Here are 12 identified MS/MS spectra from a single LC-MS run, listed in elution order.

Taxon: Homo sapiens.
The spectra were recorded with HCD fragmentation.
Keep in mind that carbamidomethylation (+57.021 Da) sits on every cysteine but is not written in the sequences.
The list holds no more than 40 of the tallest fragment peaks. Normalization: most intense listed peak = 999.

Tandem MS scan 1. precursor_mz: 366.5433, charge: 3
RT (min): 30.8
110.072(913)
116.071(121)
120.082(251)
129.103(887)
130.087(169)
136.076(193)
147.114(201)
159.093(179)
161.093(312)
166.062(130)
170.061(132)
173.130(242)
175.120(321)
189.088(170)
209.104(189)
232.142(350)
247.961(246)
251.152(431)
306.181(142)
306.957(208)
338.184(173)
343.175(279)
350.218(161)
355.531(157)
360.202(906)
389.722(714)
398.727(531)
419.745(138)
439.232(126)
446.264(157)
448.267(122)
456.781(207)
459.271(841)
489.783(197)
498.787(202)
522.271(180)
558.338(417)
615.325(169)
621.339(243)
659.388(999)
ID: TSLHTVVQGR
Probability: 99%
Not ruled out: n/a
Error: +8.3 ppm | Bonds covered: 9 of 9 | Source protein: F-box only protein 42 (FBXO42, Q6P3S6)
What each peak is: imm H 110.072, a2 161.093, y1 175.120, b2 189.088, y2 232.142, internal LH 251.152, internal SLH 338.184, y3-NH3 343.175, y3 360.202, y7-H2O(2+) 389.722, y7(2+) 398.727, b4 439.232, y8-H2O(2+) 446.264, y4 459.271, y9-H2O(2+) 489.783, y9(2+) 498.787, b5-H2O 522.271, y5 558.338, b6-H2O 621.339, y6 659.388

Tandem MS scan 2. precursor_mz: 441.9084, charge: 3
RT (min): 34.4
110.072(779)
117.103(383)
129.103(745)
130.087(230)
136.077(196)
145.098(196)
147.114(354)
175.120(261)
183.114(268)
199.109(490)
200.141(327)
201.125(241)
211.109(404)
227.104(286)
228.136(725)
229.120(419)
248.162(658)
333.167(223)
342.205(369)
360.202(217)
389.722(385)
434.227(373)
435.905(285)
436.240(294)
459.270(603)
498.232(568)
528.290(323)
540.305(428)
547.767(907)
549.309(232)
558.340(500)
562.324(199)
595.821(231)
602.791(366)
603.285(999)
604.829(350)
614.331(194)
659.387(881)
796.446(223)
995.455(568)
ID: PETSLHTVVQGR
Probability: 99%
Not ruled out: n/a
Error: +6.9 ppm | Bonds covered: 7 of 11 | Source protein: F-box only protein 42 (FBXO42, Q6P3S6)
What each peak is: imm H 110.072, y1 175.120, a2 199.109, b2 227.104, b6(2+) 333.167, y3 360.202, y7-H2O(2+) 389.722, precursor-H2O(3+) 435.905, precursor-H2O(3+) 13C 436.240, y4 459.270, y10-H2O(2+) 540.305, y10(2+) 549.309, y5 558.340, y11-H2O(2+) 604.829, y6 659.387, y7 796.446

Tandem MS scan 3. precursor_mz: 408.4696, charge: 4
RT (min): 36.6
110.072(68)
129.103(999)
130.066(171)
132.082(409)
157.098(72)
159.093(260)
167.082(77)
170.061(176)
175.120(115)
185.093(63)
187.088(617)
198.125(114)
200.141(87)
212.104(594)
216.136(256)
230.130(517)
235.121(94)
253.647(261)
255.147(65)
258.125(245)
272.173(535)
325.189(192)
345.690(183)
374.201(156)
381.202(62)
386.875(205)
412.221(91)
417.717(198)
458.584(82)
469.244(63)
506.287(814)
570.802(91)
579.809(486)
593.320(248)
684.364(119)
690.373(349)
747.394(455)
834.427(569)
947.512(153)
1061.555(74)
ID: AWSKPNISGPSPHPR
Probability: 99%
Not ruled out: n/a
Error: +7.2 ppm | Bonds covered: 11 of 14 | Source protein: F-box only protein 42 (FBXO42, Q6P3S6)
What each peak is: imm H 110.072, internal PS-CO 157.098, imm W 159.093, internal PS-H2O 167.082, y1 175.120, internal PS 185.093, internal SK-H2O 198.125, internal PN 212.104, internal SK 216.136, a2 230.130, internal PH 235.121, y4(2+) 253.647, y2-NH3 255.147, b2 258.125, y2 272.173, internal PNI 325.189, y6(2+) 345.690, y7(2+) 374.201, y11(3+) 386.875, internal PNIS 412.221, y8(2+) 417.717, y13(3+) 458.584, internal PNISG 469.244, y4 506.287, y11-H2O(2+) 570.802, y11(2+) 579.809, y5 593.320, y6 690.373, y7 747.394, y8 834.427, y9 947.512, y10 1061.555

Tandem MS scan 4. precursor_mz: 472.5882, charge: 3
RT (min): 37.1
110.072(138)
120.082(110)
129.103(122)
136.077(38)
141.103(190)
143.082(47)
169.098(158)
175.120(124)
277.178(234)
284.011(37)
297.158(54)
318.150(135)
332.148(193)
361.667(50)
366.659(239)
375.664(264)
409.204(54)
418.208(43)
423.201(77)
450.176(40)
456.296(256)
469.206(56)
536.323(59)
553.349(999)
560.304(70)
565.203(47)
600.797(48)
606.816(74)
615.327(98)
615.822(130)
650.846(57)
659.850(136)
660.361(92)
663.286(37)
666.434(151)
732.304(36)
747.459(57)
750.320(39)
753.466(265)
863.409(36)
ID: PAQGDGHSLPPIAR
Probability: 99%
Not ruled out: n/a
Error: +7.8 ppm | Bonds covered: 9 of 13 | Source protein: F-box only protein 42 (FBXO42, Q6P3S6)
What each peak is: imm H 110.072, a2 141.103, b2 169.098, y1 175.120, y5(2+) 277.178, b3 297.158, b7(2+) 332.148, b8-H2O(2+) 366.659, b8(2+) 375.664, b9-H2O(2+) 423.201, y4 456.296, b5 469.206, y5-NH3 536.323, y5 553.349, y11(2+) 560.304, y12-H2O(2+) 615.327, y12-NH3(2+) 615.822, y13-H2O(2+) 650.846, y13(2+) 659.850, b7 663.286, y6 666.434, b8-H2O 732.304, b8 750.320, y7 753.466, b9 863.409

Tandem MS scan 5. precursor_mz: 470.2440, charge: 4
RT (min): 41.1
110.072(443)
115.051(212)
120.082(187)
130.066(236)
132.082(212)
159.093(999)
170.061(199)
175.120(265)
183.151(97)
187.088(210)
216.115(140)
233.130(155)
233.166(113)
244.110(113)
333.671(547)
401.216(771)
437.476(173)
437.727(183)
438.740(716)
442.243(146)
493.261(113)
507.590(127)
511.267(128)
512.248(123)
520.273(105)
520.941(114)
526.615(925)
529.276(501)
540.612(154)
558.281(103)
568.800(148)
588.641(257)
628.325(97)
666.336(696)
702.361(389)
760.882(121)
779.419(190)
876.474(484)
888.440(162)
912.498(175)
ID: GGWTRPSPYPLHQPER
Probability: 99%
Not ruled out: n/a
Error: +7.2 ppm | Bonds covered: 11 of 15 | Source protein: F-box only protein 42 (FBXO42, Q6P3S6)
What each peak is: imm H 110.072, b2 115.051, imm W 159.093, y1 175.120, internal GW-CO 216.115, internal GW 244.110, y5(2+) 333.671, y3 401.216, y7(2+) 438.740, internal TRPS 442.243, y4-H2O 511.267, y4-NH3 512.248, y8(2+) 520.273, y13(3+) 526.615, y4 529.276, b5 558.281, y9(2+) 568.800, y14(3+) 588.641, y5 666.336, internal PLHQPE 702.361, y6 779.419, y7 876.474

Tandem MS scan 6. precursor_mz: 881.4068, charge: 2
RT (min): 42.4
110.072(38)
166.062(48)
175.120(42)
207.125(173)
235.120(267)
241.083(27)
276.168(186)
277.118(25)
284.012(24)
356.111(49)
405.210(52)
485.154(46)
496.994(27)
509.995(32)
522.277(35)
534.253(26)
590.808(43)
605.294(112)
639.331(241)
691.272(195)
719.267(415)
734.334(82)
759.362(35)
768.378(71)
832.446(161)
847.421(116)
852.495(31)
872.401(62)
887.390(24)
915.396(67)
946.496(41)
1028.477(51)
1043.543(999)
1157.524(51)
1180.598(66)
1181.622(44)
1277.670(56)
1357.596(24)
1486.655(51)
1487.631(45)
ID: [-17.0265]-QDEEPHPVLEAEETR
Probability: 99%
Not ruled out: n/a
Error: +7.8 ppm | Bonds covered: 13 of 14 | Source protein: F-box only protein 42 (FBXO42, Q6P3S6)
What each peak is: imm H 110.072, y1 175.120, internal PH-CO 207.125, internal PH 235.120, y2 276.168, b3 356.111, y3 405.210, b4 485.154, y9(2+) 522.277, y4 534.253, y10(2+) 590.808, y5 605.294, y11(2+) 639.331, a6 691.272, b6 719.267, y6 734.334, y13-H2O(2+) 759.362, y13(2+) 768.378, y7 847.421, precursor-H2O(2+) 872.401, a8 887.390, b8 915.396, y8 946.496, b9 1028.477, y9 1043.543, b10 1157.524, y10 1180.598, y11 1277.670, b12 1357.596, b13 1486.655

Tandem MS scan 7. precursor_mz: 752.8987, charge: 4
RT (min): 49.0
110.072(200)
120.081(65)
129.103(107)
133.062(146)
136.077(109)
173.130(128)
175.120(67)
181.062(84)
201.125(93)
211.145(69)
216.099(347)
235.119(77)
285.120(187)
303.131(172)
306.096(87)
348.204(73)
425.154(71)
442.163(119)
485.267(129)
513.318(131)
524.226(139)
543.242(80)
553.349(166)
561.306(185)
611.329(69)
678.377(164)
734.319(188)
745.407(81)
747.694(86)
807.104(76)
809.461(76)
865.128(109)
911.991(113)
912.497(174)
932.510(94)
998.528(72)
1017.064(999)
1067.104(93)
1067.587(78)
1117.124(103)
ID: SQSLSSGETVPIPRPGPAQGDGHSLPPIAR
Probability: 90%
Not ruled out: n/a
Error: +6.0 ppm | Bonds covered: 9 of 29 | Source protein: F-box only protein 42 (FBXO42, Q6P3S6)
What each peak is: imm H 110.072, internal SL-CO 173.130, y1 175.120, internal SL 201.125, internal PI 211.145, b2 216.099, b3-H2O 285.120, b3 303.131, y5 553.349, y20(3+) 678.377, y24(3+) 807.104, y26(3+) 865.128, y18(2+) 911.991, y18(2+) 13C 912.497, y20(2+) 1017.064, y22(2+) 1117.124

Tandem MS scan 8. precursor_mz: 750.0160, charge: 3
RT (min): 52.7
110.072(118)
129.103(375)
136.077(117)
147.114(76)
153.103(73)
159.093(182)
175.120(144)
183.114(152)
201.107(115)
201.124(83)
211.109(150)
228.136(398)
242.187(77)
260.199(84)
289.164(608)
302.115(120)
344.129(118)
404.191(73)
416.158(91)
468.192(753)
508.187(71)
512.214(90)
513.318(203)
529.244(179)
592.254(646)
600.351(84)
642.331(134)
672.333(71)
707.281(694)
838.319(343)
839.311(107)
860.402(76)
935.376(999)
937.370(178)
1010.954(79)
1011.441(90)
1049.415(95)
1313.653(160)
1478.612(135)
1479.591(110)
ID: LNWDLKPASSSNPMDGMDNR
Probability: 99%
Not ruled out: n/a
Error: +9.5 ppm | Bonds covered: 12 of 19 | Source protein: F-box only protein 42 (FBXO42, Q6P3S6)
What each peak is: imm W 159.093, y1 175.120, b2-NH3 211.109, b2 228.136, internal LK 242.187, y2 289.164, internal WD 302.115, internal PMD 344.129, y3 404.191, internal NWD 416.158, y8(2+) 468.192, b4-NH3 512.214, b4 529.244, y5 592.254, b5 642.331, y6 707.281, y7 838.319, y16(2+) 860.402, y8 935.376, y18(2+) 1010.954, y9 1049.415, b12 1313.653, y14 1478.612

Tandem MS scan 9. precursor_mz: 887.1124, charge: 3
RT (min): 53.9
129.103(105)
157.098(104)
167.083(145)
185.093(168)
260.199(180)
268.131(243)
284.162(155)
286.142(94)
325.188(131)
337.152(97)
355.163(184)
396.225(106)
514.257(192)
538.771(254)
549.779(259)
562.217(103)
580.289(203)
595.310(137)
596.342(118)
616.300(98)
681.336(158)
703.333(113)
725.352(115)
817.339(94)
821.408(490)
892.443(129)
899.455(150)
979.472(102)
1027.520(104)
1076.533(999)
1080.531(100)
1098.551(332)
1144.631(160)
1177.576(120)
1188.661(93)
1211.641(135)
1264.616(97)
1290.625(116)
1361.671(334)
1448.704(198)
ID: VGGSSLDSPVQAISPSTPSAPEGYDLK
Probability: 99%
Not ruled out: n/a
Error: +4.9 ppm | Bonds covered: 16 of 26 | Source protein: F-box only protein 42 (FBXO42, Q6P3S6)
What each peak is: a2 129.103, b2 157.098, internal SP-H2O 167.083, internal SP 185.093, y2 260.199, internal PST-H2O 268.131, internal SPV 284.162, internal PST 286.142, internal PVQ 325.188, internal APEG 355.163, internal PVQA 396.225, y10(2+) 538.771, internal PEGYD 562.217, y11-H2O(2+) 580.289, y5 595.310, internal PVQAIS 596.342, b7 616.300, y13(2+) 681.336, b8 703.333, y7 821.408, y8 892.443, b10 899.455, y9 979.472, b11 1027.520, y10 1076.533, b12-H2O 1080.531, b12 1098.551, y11 1177.576, b13 1211.641, y12 1264.616, y13 1361.671, y14 1448.704

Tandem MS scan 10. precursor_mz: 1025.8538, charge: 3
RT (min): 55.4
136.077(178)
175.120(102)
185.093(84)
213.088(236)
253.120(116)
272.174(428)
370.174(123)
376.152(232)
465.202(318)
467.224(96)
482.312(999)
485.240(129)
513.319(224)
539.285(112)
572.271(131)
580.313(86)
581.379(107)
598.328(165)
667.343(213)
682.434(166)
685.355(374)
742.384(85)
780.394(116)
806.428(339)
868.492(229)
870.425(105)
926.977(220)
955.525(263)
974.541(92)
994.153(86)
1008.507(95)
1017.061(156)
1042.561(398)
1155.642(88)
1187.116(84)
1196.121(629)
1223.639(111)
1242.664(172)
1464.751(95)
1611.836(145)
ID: PSASAALSPPLGSSPGSPGSQSLSSGETVPIPR
Probability: 90%
Not ruled out: n/a
Error: -4.0 ppm | Bonds covered: 16 of 32 | Source protein: F-box only protein 42 (FBXO42, Q6P3S6)
What each peak is: y1 175.120, b2 185.093, y2 272.174, internal PGSQ 370.174, b6-H2O 467.224, y4 482.312, b6 485.240, internal PPLGSS 539.285, b7-H2O 580.313, y5 581.379, b7 598.328, b8-H2O 667.343, y6 682.434, b8 685.355, y16(2+) 806.428, y8 868.492, y19(2+) 926.977, y9 955.525, b11-H2O 974.541, y10 1042.561, y11 1155.642, y25-H2O(2+) 1187.116, y25(2+) 1196.121, b14 1223.639, y12 1242.664, b17 1464.751, y16 1611.836

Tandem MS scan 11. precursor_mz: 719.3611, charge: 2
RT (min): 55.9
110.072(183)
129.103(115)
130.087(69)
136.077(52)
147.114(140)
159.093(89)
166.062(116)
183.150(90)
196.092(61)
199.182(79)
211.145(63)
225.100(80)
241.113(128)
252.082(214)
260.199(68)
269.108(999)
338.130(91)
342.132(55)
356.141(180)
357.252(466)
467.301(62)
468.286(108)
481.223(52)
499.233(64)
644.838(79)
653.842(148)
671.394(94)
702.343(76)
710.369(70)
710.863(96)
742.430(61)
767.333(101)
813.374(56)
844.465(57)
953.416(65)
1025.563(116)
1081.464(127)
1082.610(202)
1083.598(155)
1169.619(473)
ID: MHSGPWAWQPLK
Probability: 99%
Not ruled out: n/a
Error: +3.7 ppm | Bonds covered: 10 of 11 | Source protein: F-box only protein 42 (FBXO42, Q6P3S6)
What each peak is: imm H 110.072, y1-H2O 129.103, y1-NH3 130.087, y1 147.114, imm W 159.093, internal PL-CO 183.150, internal PL 211.145, internal HS 225.100, a2 241.113, y2 260.199, b2 269.108, b3-H2O 338.130, b3 356.141, y3 357.252, y4-H2O 467.301, y4-NH3 468.286, y11-H2O(2+) 644.838, y11(2+) 653.842, y5 671.394, y6 742.430, b7 767.333, b8 953.416, y8 1025.563, b9 1081.464, y10 1169.619

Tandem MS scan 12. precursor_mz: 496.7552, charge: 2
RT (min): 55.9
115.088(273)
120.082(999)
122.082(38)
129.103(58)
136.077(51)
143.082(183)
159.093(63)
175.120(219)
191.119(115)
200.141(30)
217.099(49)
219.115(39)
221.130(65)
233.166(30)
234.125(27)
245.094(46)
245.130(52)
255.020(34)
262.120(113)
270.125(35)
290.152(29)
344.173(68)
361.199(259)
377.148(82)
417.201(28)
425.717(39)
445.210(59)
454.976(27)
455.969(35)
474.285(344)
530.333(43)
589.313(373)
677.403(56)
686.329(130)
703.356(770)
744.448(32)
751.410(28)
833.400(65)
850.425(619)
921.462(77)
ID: AAFNDLWR
Probability: 99%
Not ruled out: n/a
Error: +8.3 ppm | Bonds covered: 7 of 7 | Source protein: F-box only protein 42 (FBXO42, Q6P3S6)
What each peak is: a2 115.088, imm F 120.082, b2 143.082, imm W 159.093, y1 175.120, internal AF-CO 191.119, internal AF 219.115, internal FN-CO 234.125, internal FN 262.120, b3 290.152, y2-NH3 344.173, y2 361.199, internal FND 377.148, y6-NH3(2+) 417.201, y6(2+) 425.717, y3 474.285, y4 589.313, y5-NH3 686.329, y5 703.356, y6-NH3 833.400, y6 850.425, y7 921.462